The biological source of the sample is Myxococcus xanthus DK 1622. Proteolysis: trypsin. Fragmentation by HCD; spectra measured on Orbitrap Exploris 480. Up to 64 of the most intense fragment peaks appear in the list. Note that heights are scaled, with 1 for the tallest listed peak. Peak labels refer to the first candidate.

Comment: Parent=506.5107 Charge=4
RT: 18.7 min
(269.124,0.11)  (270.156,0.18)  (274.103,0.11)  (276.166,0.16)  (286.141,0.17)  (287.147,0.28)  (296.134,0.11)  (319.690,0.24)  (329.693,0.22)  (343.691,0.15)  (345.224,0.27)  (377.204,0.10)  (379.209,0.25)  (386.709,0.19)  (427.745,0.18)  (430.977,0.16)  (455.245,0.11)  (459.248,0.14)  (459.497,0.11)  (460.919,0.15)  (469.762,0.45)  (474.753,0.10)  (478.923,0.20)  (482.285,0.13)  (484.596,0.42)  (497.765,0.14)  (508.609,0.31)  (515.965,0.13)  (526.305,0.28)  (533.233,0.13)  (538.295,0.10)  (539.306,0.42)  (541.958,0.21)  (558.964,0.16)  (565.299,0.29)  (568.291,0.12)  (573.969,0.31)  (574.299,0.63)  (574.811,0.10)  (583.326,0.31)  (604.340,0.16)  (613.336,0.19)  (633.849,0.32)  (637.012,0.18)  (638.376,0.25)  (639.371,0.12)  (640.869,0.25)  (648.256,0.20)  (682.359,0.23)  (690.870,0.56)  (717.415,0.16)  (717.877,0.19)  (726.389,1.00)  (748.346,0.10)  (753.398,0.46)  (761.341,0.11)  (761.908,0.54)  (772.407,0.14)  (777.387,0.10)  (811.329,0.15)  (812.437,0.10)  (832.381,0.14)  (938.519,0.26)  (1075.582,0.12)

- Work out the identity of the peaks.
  {"y3": 345.224, "y4": 482.285, "y5": 539.306, "y5++": 270.156, "y6": 638.376, "y6++": 319.690, "y7": 753.398, "y7++": 377.204, "y9": 938.519, "y9++": 469.762, "y10++": 526.305, "y11++": 583.326, "y12++": 633.849, "y13++": 690.870, "y13+++": 460.919, "y14++": 726.389, "y14+++": 484.596, "y15++": 761.908, "y16++": 812.437, "y16+++": 541.958, "b3": 286.141, "y11-NH3++": 574.811, "y13-NH3++": 682.359, "y14-NH3++": 717.877}

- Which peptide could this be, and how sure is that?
  - GDLNTAANTNLGKDVGHLGR: 90%
Another precursor seems to contribute: HGAHLGIALDGDADR (3+), giving y5 533.233, y6 648.256, y7 761.341, y8 832.381